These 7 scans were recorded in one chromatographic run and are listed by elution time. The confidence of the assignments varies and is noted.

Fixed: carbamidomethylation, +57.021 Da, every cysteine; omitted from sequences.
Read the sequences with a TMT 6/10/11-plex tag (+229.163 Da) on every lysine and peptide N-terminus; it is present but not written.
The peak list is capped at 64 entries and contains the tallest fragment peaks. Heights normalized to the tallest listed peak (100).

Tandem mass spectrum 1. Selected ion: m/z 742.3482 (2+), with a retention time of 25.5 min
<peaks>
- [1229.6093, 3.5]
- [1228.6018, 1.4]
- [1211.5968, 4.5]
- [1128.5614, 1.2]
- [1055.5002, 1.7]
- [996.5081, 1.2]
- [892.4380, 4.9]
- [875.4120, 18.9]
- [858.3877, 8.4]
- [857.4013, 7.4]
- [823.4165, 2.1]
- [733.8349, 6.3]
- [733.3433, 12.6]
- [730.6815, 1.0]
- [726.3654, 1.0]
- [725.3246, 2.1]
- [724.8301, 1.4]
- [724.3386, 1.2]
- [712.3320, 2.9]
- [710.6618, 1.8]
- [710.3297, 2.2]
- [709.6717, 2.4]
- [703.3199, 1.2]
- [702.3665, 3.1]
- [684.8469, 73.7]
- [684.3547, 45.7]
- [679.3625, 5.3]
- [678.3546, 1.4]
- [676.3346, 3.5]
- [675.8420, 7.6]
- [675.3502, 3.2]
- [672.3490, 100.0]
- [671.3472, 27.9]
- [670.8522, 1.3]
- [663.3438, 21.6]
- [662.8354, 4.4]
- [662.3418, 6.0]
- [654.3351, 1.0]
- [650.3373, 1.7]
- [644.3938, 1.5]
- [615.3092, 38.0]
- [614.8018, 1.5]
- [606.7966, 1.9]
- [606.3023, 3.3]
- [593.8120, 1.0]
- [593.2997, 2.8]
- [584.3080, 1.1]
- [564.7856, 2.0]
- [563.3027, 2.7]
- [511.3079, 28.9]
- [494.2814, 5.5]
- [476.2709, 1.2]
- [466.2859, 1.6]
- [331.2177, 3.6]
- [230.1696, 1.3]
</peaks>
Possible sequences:
- TYS[Phospho]YNRNTR (50%)
- TYSYNRNT[Phospho]R (40%)
Same sequence; the site is what is uncertain.
Peaks accounted for, assuming the first: 230.1696 = tag ion, 331.2177 = b1, 466.2859 = a2, 476.2709 = b2-H2O, 494.2814 = b2, 563.3027 = b3-H3PO4, 606.3023 = b8-H3PO4(2+), 726.3654 = b4-H3PO4, 733.3433 = parent-H2O(2+), 733.8349 = parent-NH3(2+), 823.4165 = y6, 892.4380 = y7-H3PO4, 996.5081 = b6-H3PO4, 1055.5002 = y8-H3PO4, 1211.5968 = b8-H3PO4

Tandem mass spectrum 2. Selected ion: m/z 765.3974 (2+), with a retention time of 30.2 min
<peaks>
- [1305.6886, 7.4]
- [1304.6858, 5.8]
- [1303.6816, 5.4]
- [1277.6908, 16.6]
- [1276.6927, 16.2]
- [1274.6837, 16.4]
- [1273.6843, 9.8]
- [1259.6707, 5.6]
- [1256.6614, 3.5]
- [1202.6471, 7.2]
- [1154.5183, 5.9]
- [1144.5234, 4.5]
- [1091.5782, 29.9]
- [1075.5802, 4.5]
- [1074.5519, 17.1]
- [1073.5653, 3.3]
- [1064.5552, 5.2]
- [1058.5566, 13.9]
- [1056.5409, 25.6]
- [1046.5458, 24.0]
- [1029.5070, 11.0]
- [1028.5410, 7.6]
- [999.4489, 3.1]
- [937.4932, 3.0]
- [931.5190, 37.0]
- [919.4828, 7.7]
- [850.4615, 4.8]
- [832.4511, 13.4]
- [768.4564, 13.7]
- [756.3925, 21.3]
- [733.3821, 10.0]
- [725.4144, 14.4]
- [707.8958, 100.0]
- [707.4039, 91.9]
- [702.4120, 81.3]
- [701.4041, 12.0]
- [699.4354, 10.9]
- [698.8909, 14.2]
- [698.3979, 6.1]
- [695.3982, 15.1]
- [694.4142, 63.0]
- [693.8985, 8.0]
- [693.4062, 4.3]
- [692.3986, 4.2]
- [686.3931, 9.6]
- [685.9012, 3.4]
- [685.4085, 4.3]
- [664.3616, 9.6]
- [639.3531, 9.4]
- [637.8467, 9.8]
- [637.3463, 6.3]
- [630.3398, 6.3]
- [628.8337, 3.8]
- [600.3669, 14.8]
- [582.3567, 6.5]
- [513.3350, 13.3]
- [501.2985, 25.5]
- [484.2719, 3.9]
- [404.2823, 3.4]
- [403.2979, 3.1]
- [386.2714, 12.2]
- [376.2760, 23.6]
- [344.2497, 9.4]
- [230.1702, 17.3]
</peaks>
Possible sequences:
- RDYS[Phospho]VSHK (98%)
Calculated mass: 1528.7805 Da; Mass error: -0.2 ppm; Backbone bonds with an ion: 7 of 7
Peaks accounted for: 230.1702 = tag ion, 376.2760 = y1, 386.2714 = b1, 484.2719 = b2-NH3, 501.2985 = b2, 513.3350 = y2, 582.3567 = y3-H2O, 600.3669 = y3, 664.3616 = b3, 699.4354 = y4, 733.3821 = b4-H3PO4, 756.3925 = parent-H2O(2+), 768.4564 = y5-H3PO4, 832.4511 = b5-H3PO4, 919.4828 = b6-H3PO4, 931.5190 = y6-H3PO4, 999.4489 = b6-H2O, 1046.5458 = y7-H3PO4, 1056.5409 = b7-H3PO4, 1144.5234 = y7, 1154.5183 = b7

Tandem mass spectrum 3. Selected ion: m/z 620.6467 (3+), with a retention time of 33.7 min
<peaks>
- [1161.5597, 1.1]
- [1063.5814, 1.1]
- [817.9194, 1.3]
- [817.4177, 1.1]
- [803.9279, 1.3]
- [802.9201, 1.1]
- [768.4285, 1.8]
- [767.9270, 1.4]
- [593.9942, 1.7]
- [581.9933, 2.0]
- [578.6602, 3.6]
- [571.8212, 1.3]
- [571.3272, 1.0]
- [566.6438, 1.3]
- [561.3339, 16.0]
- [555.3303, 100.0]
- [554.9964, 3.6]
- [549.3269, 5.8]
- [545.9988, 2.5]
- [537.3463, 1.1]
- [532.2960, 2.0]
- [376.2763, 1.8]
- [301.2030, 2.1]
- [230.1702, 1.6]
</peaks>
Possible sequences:
- EYS[Phospho]KDS[Phospho]RK (90%)
Calculated mass: 1858.9200 Da; Mass error: -0.9 ppm; Backbone bonds with an ion: 2 of 7
Peaks accounted for: 230.1702 = tag ion, 301.2030 = y3-H3PO4(2+), 376.2763 = y1, 532.2960 = b5-H3PO4(2+), 537.3463 = y5-H3PO4(2+), 1063.5814 = b5-H3PO4, 1161.5597 = b5

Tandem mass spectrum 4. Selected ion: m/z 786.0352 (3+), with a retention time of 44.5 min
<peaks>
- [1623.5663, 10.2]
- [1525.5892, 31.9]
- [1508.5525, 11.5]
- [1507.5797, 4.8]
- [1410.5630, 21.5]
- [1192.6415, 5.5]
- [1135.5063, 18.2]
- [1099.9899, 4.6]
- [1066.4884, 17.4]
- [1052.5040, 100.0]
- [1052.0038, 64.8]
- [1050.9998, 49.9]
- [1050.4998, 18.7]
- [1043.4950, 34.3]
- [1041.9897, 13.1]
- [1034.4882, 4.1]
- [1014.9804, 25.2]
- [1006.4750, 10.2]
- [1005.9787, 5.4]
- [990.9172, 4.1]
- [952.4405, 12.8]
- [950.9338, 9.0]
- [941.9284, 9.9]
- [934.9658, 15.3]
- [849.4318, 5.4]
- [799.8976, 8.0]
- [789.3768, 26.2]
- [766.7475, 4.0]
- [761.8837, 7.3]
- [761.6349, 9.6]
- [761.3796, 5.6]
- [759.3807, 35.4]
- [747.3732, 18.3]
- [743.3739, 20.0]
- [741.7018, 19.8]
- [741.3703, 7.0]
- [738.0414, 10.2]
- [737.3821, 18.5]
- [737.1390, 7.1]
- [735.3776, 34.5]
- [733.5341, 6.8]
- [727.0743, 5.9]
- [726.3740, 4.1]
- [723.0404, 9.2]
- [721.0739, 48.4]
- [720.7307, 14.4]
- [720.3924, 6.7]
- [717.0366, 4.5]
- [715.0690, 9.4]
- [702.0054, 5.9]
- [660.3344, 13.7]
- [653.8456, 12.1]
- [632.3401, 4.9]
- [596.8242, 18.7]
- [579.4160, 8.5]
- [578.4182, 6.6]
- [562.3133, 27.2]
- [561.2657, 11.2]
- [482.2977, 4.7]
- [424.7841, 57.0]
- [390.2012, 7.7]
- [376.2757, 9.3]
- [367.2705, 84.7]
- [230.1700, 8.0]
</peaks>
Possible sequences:
- CGNVEYNS[Phospho]CDDKK (99%)
Calculated mass: 2355.0845 Da; Mass error: -0.3 ppm; Backbone bonds with an ion: 11 of 12
Peaks accounted for: 230.1700 = tag ion, 367.2705 = y2(2+), 376.2757 = y1, 390.2012 = b1, 424.7841 = y3(2+), 482.2977 = y4(2+), 561.2657 = b3, 562.3133 = y5(2+), 596.8242 = y6-H3PO4(2+), 632.3401 = a4, 653.8456 = y7-H3PO4(2+), 660.3344 = b4, 733.5341 = y2, 735.3776 = y8-H3PO4(2+), 761.3796 = a5, 789.3768 = b5, 799.8976 = y9-H3PO4(2+), 849.4318 = y10-H3PO4(2+), 934.9658 = y12-H3PO4(2+), 941.9284 = b12-H3PO4(2+), 952.4405 = b6, 990.9172 = b12(2+), 1066.4884 = b7, 1135.5063 = b8-H3PO4, 1192.6415 = y6-H3PO4, 1410.5630 = b10-H3PO4, 1508.5525 = b10, 1525.5892 = b11-H3PO4, 1623.5663 = b11

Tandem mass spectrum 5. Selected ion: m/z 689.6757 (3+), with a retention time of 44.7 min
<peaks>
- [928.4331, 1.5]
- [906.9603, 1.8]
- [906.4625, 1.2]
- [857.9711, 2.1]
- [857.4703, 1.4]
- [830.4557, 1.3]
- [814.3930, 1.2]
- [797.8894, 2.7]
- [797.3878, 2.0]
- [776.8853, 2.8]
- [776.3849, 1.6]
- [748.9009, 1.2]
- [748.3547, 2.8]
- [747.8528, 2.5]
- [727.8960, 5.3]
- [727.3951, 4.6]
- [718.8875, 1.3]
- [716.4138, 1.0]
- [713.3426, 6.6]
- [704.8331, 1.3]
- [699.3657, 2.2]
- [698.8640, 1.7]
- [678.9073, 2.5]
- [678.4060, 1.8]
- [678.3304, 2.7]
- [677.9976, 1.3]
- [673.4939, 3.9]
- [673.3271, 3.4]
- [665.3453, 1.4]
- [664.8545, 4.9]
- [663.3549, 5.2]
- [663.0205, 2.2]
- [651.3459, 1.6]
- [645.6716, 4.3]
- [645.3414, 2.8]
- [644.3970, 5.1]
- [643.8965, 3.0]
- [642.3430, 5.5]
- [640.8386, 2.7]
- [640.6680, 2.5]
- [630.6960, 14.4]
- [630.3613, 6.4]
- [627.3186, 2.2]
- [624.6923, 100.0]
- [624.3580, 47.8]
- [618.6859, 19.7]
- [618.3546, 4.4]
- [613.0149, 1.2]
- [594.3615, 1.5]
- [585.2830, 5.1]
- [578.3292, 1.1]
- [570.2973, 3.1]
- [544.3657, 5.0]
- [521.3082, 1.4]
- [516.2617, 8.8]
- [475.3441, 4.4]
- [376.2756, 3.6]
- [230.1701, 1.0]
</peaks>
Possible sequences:
- NGDS[Phospho]VKNGDS[Phospho]VK (99%)
Calculated mass: 2066.0055 Da; Mass error: -0.1 ppm; Backbone bonds with an ion: 6 of 11
Peaks accounted for: 230.1701 = tag ion, 376.2756 = y1, 475.3441 = y2, 516.2617 = b3, 521.3082 = b6-H3PO4(2+), 544.3657 = y3-H3PO4, 570.2973 = b6(2+), 578.3292 = b7-H3PO4(2+), 585.2830 = b4-H3PO4, 594.3615 = y7-H3PO4(2+), 627.3186 = b7(2+), 642.3430 = y3, 643.8965 = y8-H3PO4(2+), 704.8331 = b9-NH3(2+), 713.3426 = b9(2+), 716.4138 = y5-H3PO4, 727.3951 = y9-H3PO4(2+), 727.8960 = y9-H3PO4(2+) 13C, 747.8528 = b10-H3PO4(2+), 748.3547 = b10-H3PO4(2+) 13C, 776.3849 = y9(2+), 776.8853 = y9(2+) 13C, 797.3878 = b11-H3PO4(2+), 797.8894 = b11-H3PO4(2+) 13C, 814.3930 = y5, 830.4557 = y6-H3PO4, 928.4331 = y6

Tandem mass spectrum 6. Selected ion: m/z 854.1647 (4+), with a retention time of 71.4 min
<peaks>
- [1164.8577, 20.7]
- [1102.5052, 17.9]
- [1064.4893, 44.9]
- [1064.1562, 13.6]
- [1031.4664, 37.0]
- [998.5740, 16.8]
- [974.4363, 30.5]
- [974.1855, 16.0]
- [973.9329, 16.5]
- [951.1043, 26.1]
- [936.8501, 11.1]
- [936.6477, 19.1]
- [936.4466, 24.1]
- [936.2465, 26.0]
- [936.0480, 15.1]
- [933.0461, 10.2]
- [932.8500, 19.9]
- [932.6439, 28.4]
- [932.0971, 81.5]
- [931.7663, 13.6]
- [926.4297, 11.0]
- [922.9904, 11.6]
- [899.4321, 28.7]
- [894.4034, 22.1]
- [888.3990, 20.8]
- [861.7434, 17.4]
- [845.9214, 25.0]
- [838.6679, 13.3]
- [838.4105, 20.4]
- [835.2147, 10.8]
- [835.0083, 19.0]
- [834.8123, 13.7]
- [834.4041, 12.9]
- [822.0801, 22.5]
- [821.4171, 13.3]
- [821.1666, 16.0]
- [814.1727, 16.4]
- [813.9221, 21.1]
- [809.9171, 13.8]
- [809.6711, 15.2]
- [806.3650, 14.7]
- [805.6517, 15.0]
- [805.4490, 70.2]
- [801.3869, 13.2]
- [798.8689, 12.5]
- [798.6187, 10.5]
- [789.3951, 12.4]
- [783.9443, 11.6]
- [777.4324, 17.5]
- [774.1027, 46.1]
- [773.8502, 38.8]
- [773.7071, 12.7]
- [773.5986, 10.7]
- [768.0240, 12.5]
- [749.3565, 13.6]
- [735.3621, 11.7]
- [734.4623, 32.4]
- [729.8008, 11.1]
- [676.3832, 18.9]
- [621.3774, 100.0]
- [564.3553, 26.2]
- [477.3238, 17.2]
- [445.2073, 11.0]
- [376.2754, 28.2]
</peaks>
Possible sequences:
- RDGS[Phospho]VEM[Oxidation]NNEIEKEDDTYLGSTK (65%)
- RDGSVEM[Oxidation]NNEIEKEDDT[Phospho]YLGSTK (20%)
Same sequence; the site is what is uncertain.
Peaks accounted for, assuming the first: 376.2754 = y1, 477.3238 = y2, 564.3553 = y3, 621.3774 = y4, 734.4623 = y5, 931.7663 = b19(3+), 998.5740 = y7

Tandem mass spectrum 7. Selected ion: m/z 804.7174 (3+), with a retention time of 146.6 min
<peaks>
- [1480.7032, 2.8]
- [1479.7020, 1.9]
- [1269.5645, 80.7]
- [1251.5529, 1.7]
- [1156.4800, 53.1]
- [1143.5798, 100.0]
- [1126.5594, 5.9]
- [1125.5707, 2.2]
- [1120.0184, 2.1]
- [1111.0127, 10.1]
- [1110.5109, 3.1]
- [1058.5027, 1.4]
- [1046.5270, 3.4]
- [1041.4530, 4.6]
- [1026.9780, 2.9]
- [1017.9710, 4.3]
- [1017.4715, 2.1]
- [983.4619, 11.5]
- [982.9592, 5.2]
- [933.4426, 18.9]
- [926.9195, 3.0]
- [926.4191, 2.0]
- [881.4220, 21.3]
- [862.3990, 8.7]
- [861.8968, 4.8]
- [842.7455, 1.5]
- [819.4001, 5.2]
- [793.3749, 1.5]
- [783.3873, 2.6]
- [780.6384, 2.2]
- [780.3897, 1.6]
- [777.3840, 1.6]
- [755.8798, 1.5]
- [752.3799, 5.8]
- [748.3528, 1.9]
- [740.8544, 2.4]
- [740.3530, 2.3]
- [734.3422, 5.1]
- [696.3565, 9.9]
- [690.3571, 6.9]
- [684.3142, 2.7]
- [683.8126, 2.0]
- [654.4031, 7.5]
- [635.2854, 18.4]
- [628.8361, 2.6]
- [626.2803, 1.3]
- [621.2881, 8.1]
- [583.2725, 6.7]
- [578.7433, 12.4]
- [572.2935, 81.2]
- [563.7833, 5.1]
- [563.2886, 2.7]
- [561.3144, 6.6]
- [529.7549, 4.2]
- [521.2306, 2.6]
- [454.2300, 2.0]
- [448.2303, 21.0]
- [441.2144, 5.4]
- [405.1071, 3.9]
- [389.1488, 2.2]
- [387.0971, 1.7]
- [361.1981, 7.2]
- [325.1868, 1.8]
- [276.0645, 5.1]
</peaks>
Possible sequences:
- LDT[Phospho]IECDIPINEELSWR (99%)
Calculated mass: 2411.1283 Da; Mass error: +0.9 ppm; Backbone bonds with an ion: 12 of 16
Peaks accounted for: 276.0645 = int(CD), 325.1868 = int(PIN), 361.1981 = y2, 387.0971 = int(ECD-H2O), 389.1488 = int(CDI), 405.1071 = int(ECD), 448.2303 = y3, 454.2300 = int(PINE), 561.3144 = y4, 563.2886 = y9-H2O(2+), 563.7833 = y9-NH3(2+), 572.2935 = y9(2+), 583.2725 = int(PINEE), 621.2881 = b3-H2O, 628.8361 = y10(2+), 654.4031 = b4-H3PO4, 690.3571 = y5, 696.3565 = int(PINEEL), 752.3799 = b4, 819.4001 = y6, 881.4220 = b5, 933.4426 = y7, 1041.4530 = b6, 1046.5270 = y8, 1058.5027 = b7-H3PO4, 1125.5707 = y9-H2O, 1126.5594 = y9-NH3, 1143.5798 = y9, 1156.4800 = b7, 1251.5529 = b8-H2O, 1269.5645 = b8, 1479.7020 = b10, 1480.7032 = b10 13C

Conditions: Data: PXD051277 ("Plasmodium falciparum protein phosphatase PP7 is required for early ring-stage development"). Sample species: Plasmodium falciparum 3D7. The study examines the role of the calcium-dependent phosphatase PP7 in asexual blood-stage Plasmodium falciparum using a rapamycin-inducible DiCre gene disruption line. Schizonts from vehicle (DMSO) and rapamycin-treated PP7-HA:loxP parasites (five replicates each) were pooled into one TMT10plex set for phosphoproteomics, so each run mixes both conditions. Saponin-lysed schizont pellets, urea lysis, LysC/trypsin digestion, TMT10plex labelling and pooling, SMOAC (TiO2 then Fe-NTA) phosphopeptide enrichment, basic reversed-phase fractionation; Orbitrap Eclipse with HCD MS2 or SPS-MS3 acquisition. Experimental condition: strain: 3D7 DiCre PP7-HA:loxP; material: schizonts (saponin-lysed parasite pellet); medium: RPMI 1640 with Albumax II in human erythrocytes; extract: SMOAC phosphopeptide enrichment, basic reversed-phase fractionation; tmt channels: vehicle (DMSO) vs rapamycin-induced PP7 disruption, 5 each; fraction: fraction 4. The digestion used trypsin. Mass spectrometer Orbitrap Eclipse, fragmentation CID.